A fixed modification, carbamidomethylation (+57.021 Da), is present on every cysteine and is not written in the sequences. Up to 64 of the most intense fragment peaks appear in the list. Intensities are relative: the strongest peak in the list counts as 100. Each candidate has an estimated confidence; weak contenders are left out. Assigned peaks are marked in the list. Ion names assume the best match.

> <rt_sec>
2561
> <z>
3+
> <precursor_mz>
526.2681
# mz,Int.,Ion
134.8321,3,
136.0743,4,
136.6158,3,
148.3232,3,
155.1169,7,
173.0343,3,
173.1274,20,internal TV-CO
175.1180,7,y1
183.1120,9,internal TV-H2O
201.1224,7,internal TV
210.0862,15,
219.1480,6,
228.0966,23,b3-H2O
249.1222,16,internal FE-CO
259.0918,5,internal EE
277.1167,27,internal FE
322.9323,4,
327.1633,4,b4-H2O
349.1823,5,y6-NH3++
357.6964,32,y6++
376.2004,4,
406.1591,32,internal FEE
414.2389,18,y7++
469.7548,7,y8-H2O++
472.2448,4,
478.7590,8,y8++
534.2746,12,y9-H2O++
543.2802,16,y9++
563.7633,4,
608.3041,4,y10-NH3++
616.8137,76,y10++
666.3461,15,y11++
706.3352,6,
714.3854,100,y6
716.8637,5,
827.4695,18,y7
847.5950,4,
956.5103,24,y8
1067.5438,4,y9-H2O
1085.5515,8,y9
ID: GSTVFEELPNKAER
Certainty: 0.99
Close rivals: n/a
PTMs: none
Chemical formula: C68H109N19O24
Cleavages seen: 7 of 13
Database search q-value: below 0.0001
Precursor neutral mass: 1575.782 Da
Order not fixed by the main ion series: G1-T3, P9-E13

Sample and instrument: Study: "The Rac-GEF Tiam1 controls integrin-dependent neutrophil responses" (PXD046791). The sample is from Mus musculus. Sample conditions: material: neutrophils; treatment: fMLP; bait GST-Rac1-G15A; extract: GST-Rac1-G15A pull-down, high-pH reversed-phase fractions. enzyme=trypsin. MS2 spectra: HCD, acquired on Orbitrap Fusion Lumos.